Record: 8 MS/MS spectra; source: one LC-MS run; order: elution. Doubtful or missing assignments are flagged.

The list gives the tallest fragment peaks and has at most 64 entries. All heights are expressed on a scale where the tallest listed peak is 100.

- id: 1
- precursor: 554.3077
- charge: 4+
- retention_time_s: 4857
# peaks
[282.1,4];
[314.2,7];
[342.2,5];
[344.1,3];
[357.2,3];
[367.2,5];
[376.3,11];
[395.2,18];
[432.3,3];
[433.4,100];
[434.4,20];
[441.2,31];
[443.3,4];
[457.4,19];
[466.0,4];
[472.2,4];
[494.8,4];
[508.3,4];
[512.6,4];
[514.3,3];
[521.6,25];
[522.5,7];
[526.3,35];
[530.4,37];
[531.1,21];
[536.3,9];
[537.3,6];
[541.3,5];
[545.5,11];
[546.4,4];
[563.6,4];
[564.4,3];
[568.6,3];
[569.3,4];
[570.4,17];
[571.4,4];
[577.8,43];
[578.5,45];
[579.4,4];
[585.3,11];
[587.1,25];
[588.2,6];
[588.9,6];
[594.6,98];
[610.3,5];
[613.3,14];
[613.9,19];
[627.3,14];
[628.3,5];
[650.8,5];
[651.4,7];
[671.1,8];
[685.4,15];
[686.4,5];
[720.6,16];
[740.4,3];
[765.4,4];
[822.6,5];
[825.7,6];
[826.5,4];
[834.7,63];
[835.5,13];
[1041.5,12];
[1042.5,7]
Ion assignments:
ion	m/z
y1 +K[TMT6plex]	376.3
y2 +G	433.4
y7^2	494.8
y8^2 +A	530.4
y9^2 +L	587.1
y10^2 +Q	650.8
y12^2 +DC[Nethylmaleimide]	822.6
b2 +[TMT6plex]-QV	457.4
b3 +I	570.4
b4 +D	685.4
b6 +C[Nethylmaleimide]Q	1041.5
b7^2 +L	577.8
b8^2 +A	613.3
b10^2 +DV	720.6
b12^2 +NN	834.7
y2 iso1	434.4
b3 iso1	571.4
b4 iso1	686.4
b6 iso1	1042.5
Possible sequences:
- [TMT6plex]-QVIDC[Nethylmaleimide]QLADVNNLGK[TMT6plex] isolated at M+1, probability 98%
Order taken from the database: Q1-V2, D9-V10

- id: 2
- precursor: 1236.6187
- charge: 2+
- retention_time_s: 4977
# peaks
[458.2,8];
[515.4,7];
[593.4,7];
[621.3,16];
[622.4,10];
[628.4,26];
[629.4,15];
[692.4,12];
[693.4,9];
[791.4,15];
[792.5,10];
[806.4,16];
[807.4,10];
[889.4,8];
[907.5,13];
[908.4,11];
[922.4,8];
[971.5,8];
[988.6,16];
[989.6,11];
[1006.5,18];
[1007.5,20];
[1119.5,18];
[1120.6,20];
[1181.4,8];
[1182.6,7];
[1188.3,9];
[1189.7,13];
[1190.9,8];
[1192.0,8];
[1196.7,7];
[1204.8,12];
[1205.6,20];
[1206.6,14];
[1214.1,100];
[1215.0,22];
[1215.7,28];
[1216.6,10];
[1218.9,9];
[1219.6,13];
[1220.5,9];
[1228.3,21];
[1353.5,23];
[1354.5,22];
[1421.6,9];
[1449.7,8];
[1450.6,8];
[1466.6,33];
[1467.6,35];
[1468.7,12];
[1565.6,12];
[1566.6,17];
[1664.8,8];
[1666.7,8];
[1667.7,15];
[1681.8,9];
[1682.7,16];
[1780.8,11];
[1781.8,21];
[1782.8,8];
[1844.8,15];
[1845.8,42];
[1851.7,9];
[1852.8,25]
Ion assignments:
ion	m/z
y6	628.4
y7 +Y	791.4
y8 +M	922.4
y11 +GTT	1181.4
y13 +S[Formyl]G	1353.5
y14 +L	1466.6
y15 +V	1565.6
y16 +T	1666.7
y17 +N	1780.8
b2 +[TMT6plex]-DL	458.2
b3 +Y	621.3
b4 +A	692.4
b5 +N	806.4
b6 +T	907.5
b7 +V	1006.5
b8 +L	1119.5
b12	1449.7
b14 +TM	1681.8
b15 +Y	1844.8
b6-H2O	889.4
b7-H2O	988.6
b14-NH3	1664.8
a3	593.4
y7 iso1	792.5
b5 iso1	807.4
y13 iso1	1354.5
b12 iso1	1450.6
y14 iso1	1467.6
Possible sequences:
- [TMT6plex]-DLYANTVLS[Formyl]GGTTMYPGIADR, probability 40%
- [TMT6plex]-DLYANTVLSGGTT[Formyl]MYPGIADR, probability 25%
- [TMT6plex]-DLYANTVLSGGT[Formyl]TMYPGIADR, probability 10%
- [TMT6plex]-DLYANTVLSGGT[Formyl]TMYPGLADR, probability 10%

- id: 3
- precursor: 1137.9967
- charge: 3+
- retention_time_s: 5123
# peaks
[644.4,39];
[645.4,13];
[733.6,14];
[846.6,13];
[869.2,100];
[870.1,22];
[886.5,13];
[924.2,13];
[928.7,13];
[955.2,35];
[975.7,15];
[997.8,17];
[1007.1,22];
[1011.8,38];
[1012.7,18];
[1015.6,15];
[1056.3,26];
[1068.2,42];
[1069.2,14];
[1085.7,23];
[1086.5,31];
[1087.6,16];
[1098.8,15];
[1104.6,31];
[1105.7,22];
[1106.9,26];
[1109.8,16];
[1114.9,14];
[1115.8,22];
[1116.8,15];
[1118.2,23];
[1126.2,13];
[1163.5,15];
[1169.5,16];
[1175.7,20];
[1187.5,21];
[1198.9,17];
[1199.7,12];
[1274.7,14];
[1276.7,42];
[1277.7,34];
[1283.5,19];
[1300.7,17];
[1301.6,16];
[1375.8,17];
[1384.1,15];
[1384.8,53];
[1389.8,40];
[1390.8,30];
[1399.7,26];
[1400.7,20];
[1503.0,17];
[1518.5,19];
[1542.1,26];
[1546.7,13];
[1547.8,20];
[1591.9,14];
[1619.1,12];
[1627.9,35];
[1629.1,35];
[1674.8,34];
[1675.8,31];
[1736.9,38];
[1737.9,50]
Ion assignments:
ion	m/z
y2 +K[TMT6plex]K[TMT6plex]	733.6
y3 +I	846.6
y4 +E	975.7
y5 +E	1104.6
y6 +A	1175.7
y7 +T	1276.7
y8 +I	1389.8
y9 +L	1503.0
y11 +PH	1736.9
y11^2	869.2
y14^2 +VFQ	1056.3
y16^2 +TI	1163.5
y17^2 +A	1198.9
y20^2 +NQE	1384.8
y23^2 +SLD	1542.1
b4	644.4
b6 +NQ	886.5
b7 +E	1015.6
b8 +A	1086.5
b9 +T	1187.5
b10 +I	1300.7
b11 +V	1399.7
b12 +F	1546.7
b13 +Q	1674.8
b15^2 +PH	955.2
b16^2 +L	1011.8
b17^2 +I	1068.2
b23^2	1518.5
b9-H2O	1169.5
b21^2 or b10-NH3	1283.5
b4 iso1	645.4
y5 iso1	1105.7
y7 iso1	1277.7
b10 iso1	1301.6
y8 iso1	1390.8
b11 iso1	1400.7
b13 iso1	1675.8
y11 iso1	1737.9
Possible sequences:
- [TMT6plex]-VSLDNQEATIVFQPHLITAEEIK[TMT6plex]K[TMT6plex] isolated at M+1, probability 98%
Order taken from the database: S2-D4, N5-Q6, P14-H15

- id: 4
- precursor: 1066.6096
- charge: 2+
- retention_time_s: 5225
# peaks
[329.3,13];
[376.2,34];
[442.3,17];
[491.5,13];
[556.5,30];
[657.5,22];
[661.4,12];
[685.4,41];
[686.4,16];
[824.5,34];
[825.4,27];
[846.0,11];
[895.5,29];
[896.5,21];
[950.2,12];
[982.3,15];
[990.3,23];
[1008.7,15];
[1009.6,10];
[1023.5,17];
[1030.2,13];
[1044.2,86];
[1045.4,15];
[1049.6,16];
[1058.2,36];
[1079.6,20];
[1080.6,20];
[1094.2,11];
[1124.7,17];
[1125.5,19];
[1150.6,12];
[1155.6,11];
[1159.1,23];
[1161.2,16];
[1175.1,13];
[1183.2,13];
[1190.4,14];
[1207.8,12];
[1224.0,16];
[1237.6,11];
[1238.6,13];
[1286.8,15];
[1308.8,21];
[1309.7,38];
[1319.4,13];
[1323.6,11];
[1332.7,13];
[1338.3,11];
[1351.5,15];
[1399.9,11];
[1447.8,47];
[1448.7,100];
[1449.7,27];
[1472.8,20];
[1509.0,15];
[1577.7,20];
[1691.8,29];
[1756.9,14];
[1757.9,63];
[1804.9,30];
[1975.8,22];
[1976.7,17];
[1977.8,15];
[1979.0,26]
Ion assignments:
ion	m/z
y1 +K[TMT6plex]	376.2
y4 +GLD	661.4
y5 +Y	824.5
y6 +A	895.5
y7 +L	1008.7
y8 +A	1079.6
y9 +A	1150.6
y12 +PT[Formyl]A	1447.8
y14^2 +NE	846.0
b1 +[TMT6plex]-V	329.3
b2 +I	442.3
b3 +N	556.5
b4 +E	685.4
b9	1124.7
b10 +L	1237.6
b11 +A	1308.8
b15	1756.9
y11-H2O	1332.7
b4 iso1	686.4
y6 iso1	896.5
y7 iso1	1009.6
Possible sequences:
- [TMT6plex]-VINEPT[Formyl]AAALAYGLDK[TMT6plex], probability 85%
Order taken from the database: P5-A7, G13-D15

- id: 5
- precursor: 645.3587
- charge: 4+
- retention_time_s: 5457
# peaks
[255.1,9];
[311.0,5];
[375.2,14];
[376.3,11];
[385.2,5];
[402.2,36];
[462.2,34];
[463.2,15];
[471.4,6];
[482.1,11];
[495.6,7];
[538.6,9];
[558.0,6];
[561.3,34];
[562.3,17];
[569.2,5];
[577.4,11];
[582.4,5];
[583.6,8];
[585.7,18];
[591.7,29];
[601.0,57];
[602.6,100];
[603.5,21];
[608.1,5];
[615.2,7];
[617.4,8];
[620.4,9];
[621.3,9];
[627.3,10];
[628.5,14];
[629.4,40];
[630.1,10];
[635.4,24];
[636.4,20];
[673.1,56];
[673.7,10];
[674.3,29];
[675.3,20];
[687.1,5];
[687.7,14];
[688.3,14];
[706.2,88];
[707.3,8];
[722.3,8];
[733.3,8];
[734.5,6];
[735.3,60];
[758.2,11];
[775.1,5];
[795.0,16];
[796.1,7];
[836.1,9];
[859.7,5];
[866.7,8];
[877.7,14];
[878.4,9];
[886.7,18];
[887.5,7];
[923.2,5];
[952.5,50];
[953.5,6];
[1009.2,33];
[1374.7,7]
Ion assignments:
ion	m/z
y3 +SLR	375.2
y4 +S	462.2
y5 +V	561.3
y12^2	687.7
b4	620.4
b5 +L	733.3
b7^2 +LK[TMT6plex]	602.6
b10^2 +PAA	722.3
b11^2 +C[Nethylmaleimide]	836.1
b12^2 +T	886.7
b12-H2O^2	877.7
y4 iso1	463.2
y5 iso1	562.3
Possible sequences:
- [TMT6plex]-DM[Oxidation]AGLLK[TMT6plex]PAAC[Nethylmaleimide]TMLVSSLR isolated at M+2, probability 99%
Order taken from the database: D1-G4, L6-K7, P8-A10, M13-L14, S17-R19

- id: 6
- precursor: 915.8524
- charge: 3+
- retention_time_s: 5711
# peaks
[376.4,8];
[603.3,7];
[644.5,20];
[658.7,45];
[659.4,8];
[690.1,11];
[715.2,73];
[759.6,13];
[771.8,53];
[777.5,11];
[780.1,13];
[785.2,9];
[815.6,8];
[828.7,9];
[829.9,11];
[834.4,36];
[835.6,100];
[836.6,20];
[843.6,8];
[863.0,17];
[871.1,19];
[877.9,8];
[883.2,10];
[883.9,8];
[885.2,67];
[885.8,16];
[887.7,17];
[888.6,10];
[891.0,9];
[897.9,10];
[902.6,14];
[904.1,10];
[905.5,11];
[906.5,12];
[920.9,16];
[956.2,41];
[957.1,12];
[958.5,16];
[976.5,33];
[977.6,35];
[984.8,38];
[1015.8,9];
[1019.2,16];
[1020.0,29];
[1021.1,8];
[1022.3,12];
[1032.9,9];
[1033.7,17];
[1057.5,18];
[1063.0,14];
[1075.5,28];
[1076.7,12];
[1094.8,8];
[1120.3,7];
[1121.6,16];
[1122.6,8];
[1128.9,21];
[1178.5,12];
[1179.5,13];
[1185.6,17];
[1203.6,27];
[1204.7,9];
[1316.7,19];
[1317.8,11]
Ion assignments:
ion	m/z
y1 +K[TMT6plex]	376.4
y3 +NL	603.3
y5 +SS	777.5
y6 +G	834.4
y7 +A	905.5
y8 +A	976.5
y9 +V	1075.5
y11^2 +IQ[Deamidated]	659.4
y15^2	863.0
y17^2 +TE	977.6
b8	1022.3
b9 +V	1121.6
b10 +G	1178.5
b11^2 +H	658.7
b12^2 +L	715.2
b13^2 +I	771.8
b14^2 +Q[Deamidated]	835.6
b15^2 +V	885.2
b16^2 +A	920.9
b17^2 +A	956.2
b18^2 +G	984.8
b22^2	1185.6
y8-H2O	958.5
y9-H2O	1057.5
b21-H2O^2	1120.3
y9 iso1	1076.7
b9 iso1	1122.6
Possible sequences:
- [TMT6plex]-VAFTGSTEVGHLIQ[Deamidated]VAAGSSNLK[TMT6plex], probability 85%
Order taken from the database: V1-S6, T7-E8, N21-L22

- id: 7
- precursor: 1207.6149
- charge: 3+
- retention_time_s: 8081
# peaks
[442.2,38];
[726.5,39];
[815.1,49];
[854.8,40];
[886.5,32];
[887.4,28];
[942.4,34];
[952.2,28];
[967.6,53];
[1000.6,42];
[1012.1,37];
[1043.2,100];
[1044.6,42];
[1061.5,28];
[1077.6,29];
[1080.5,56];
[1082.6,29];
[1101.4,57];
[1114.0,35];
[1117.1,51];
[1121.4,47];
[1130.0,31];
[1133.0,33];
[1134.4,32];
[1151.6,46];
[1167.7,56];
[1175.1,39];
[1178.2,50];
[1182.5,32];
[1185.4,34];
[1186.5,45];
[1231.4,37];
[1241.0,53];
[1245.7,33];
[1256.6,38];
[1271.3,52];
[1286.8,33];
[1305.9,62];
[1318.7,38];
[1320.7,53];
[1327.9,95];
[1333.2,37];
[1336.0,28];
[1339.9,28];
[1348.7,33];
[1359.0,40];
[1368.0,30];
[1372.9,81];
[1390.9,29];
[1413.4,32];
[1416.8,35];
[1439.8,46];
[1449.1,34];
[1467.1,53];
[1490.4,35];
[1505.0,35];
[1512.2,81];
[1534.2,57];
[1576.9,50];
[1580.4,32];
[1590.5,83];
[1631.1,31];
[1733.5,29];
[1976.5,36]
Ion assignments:
ion	m/z
y4	442.2
y7 +NGL	726.5
y9 +LQ	967.6
y10 +L	1080.5
y20^2	1133.0
y23^2 +IC[Nethylmaleimide]Q	1368.0
b8	1000.6
b20^2	1271.3
b21^2 +L	1327.9
b25^2	1534.2
b26^2 +L	1590.5
b10-NH3	1339.9
b16-H2O^2	1044.6
y29-H2O^3 or y29-NH3^3	1082.6
Possible sequences:
- [TMT6plex]-ETGAN[Deamidated]LAIC[Nethylmaleimide]QWGFDDEANHLLLQNGLPAVR, probability 45%
- [TMT6plex]-ETGANLAIC[Nethylmaleimide]Q[Deamidated]WGFDDEANHLLLQNGLPAVR, probability 10%
- [TMT6plex]-ETGANLAIC[Nethylmaleimide]QWGFDDEANHLLLQNGLPAVR isolated at M+1, probability 5%
- [TMT6plex]-ETGANLAIC[Nethylmaleimide]QWGFDDEAN[Deamidated]HLLLQNGLPAVR, probability 5%

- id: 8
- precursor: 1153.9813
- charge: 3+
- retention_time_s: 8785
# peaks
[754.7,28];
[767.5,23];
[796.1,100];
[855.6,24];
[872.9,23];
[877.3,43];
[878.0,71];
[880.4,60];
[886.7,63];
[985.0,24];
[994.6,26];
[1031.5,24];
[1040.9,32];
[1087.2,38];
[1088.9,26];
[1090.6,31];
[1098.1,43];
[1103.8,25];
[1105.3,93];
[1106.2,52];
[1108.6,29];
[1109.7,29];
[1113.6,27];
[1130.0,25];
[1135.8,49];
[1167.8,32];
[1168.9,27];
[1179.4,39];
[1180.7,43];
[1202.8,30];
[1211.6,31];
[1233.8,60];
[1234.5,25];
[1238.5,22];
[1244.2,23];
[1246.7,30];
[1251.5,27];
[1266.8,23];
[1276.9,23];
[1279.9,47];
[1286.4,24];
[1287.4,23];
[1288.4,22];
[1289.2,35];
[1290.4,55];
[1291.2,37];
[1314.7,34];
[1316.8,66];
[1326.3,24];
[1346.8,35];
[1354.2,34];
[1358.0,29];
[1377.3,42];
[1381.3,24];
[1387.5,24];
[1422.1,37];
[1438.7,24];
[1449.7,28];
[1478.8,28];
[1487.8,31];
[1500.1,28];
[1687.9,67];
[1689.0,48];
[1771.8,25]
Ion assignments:
ion	m/z
y3 +C[Nethylmaleimide]YK[TMT6plex]	767.5
y4 +L	880.4
y6 +DI	1108.6
y12	1687.9
y18^2	1167.8
y20^2 +GT	1246.7
b10^2	754.7
b12^2 +TY	886.7
b14^2 +PV	985.0
b15^2 +L	1040.9
b16^2 +Q	1105.3
b19^2 +AAD	1233.8
b20^2 +I	1290.4
b21^2 +L	1346.8
y12 iso1	1689.0
Possible sequences:
- [TMT6plex]-QK[TMT6plex]HDGTVGLLTYPVLQAADILC[Nethylmaleimide]YK[TMT6plex] isolated at M+1, probability 35%
- [TMT6plex]-Q[Deamidated]K[TMT6plex]HDGTVGLLTYPVLQAADILC[Nethylmaleimide]YK[TMT6plex], probability 5%
Deamidation and a 13C precursor both add about 1 Da.

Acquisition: The sample comes from Mus musculus. Protease: trypsin. Recorded with CID fragmentation (instrument: LTQ Orbitrap Velos). Fragment masses are of low resolution, good to about 0.5 m/z.